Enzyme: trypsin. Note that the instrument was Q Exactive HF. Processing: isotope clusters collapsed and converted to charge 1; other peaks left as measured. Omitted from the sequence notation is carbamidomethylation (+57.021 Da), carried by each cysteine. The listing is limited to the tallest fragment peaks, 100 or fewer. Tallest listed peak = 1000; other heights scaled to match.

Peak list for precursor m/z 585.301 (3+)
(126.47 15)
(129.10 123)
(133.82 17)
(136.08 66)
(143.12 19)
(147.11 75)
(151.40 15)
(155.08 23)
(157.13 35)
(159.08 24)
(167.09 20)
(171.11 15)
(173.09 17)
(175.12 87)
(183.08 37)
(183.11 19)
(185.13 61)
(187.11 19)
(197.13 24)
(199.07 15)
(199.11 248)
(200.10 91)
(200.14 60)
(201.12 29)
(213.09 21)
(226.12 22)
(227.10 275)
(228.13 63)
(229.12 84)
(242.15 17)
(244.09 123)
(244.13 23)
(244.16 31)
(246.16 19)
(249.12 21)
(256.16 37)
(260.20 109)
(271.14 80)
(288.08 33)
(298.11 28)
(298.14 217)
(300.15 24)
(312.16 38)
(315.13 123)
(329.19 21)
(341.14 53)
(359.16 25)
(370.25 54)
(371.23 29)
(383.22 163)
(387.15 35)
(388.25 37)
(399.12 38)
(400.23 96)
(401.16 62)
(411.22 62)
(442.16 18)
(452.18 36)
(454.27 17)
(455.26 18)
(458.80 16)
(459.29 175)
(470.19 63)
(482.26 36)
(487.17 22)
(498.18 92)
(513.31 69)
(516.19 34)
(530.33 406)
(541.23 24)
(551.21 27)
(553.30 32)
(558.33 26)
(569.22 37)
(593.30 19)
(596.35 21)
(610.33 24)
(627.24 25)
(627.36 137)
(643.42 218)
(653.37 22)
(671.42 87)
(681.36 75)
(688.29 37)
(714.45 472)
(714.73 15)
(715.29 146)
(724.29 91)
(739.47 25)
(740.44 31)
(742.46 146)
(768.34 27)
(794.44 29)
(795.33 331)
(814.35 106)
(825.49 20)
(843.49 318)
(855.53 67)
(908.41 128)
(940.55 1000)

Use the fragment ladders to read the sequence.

The precursor is at m/z 585.301, its charge is 3+, and its neutral mass is 1752.881 Da.

y ions: C-terminus first, starting mass water plus a proton (19.018):
y1 147.11: +128.09 = K
y2 260.20: +113.09 = L/I
y3 388.25: +128.05 = Q
y4 459.29: +71.04 = A
y5 530.33: +71.04 = A
y6 643.42: +113.09 = L/I
y7 714.45: +71.03 = A
y8 843.49: +129.04 = E
y9 940.55: +97.06 = P
What is left from the last y ion to MH+: 813.34 = an open gap

The b series is read from the N-terminus and starts from a proton (1.007):
b2 200.10: +199.09 = tentatively A + Q, order unknown
b3 315.13: +115.03 = D
b5 487.17: +172.04 = tentatively D + G, order unknown
b7 715.29: +228.12 = tentatively D + L/I, or E + V, order unknown
b8 814.35: +99.06 = V

Partial sequence: <gap 199.09>D<gap 172.04><gap 228.12>VPEALAAQLK. L is written for L/I.

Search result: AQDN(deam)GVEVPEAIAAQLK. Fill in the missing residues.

199.09: AQ, 199.096 by calculation
172.04: N(deam)G, 172.048 by calculation
228.12: VE, 228.111 by calculation
Total: 1752.889 Da calculated, 1752.881 Da from the precursor.

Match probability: 95%
Labelled peaks:
  129.10 y(1)-H2O
  147.11 y(1)
  157.13 int. AI-CO
  183.08 b(2)-NH3
  185.13 int. AI
  197.13 int. VP
  199.11 int. PE-CO
  200.10 b(2)
  201.12 int. VE-CO
  227.10 int. PE
  229.12 int. VE
  242.15 int. QL
  244.09 int. QD
  256.16 int. AIA
  260.20 y(2)
  271.14 int. AAQ
  288.08 int. DN(deam)G
  298.11 b(3)-NH3
  298.14 int. PEA
  315.13 b(3)
  370.25 y(3)-H2O
  371.23 y(3)-NH3
  387.15 int. DN(deam)GV
  388.25 y(3)
  401.16 int. N(deam)GVE
  411.22 int. PEAI
  459.29 y(4)
  482.26 int. PEAIA
  487.17 b(5)
  513.31 y(5)-NH3
  530.33 y(5)
  553.30 int. PEAIAA
  569.22 b(6)-NH3
  643.42 y(6)
  714.45 y(7)
  715.29 b(7)
  814.35 b(8)
  825.49 y(8)-H2O
  843.49 y(8)
  940.55 y(9)